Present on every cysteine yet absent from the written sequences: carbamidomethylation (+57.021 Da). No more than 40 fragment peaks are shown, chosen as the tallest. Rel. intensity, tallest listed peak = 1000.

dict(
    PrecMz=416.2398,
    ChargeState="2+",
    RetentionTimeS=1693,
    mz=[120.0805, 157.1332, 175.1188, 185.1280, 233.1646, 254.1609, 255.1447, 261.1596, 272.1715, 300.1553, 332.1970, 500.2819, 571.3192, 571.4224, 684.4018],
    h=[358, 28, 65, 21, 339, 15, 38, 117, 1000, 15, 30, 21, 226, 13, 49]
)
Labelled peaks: 272.1715 y2, 120.0805 immonium F, 233.1646 a2, 571.3192 y5, 261.1596 b2, 175.1188 y1, 684.4018 y6, 255.1447 y2-NH3, 332.1970 b3, 157.1332 int. LA-CO, 185.1280 int. LA, 500.2819 y4, 254.1609 y2-H2O, 300.1553 int. AID
Peptide: FLAIDPR
How sure: 0.99
Not ruled out: none close
Modified residues: none
Theoretical neutral mass: 830.4650 Da
Intensity explained: 99%
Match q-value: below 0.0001
Protein match: Transketolase (tkt3, A0A0D8FUT9)
Residues: 572-578
Order not shown by the fragments: I4-D5

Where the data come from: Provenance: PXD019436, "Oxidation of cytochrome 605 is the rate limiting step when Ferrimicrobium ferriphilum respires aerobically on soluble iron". Species of origin: Ferrimicrobium acidiphilum DSM 19497. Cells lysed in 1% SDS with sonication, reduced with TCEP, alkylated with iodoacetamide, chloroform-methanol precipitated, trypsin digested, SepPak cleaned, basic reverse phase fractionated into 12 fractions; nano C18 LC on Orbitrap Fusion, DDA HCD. Sample details: strain: DSM 19497; material: cells. Protease for the digest: trypsin. The instrument in this experiment was Orbitrap Fusion; ions were fragmented by HCD.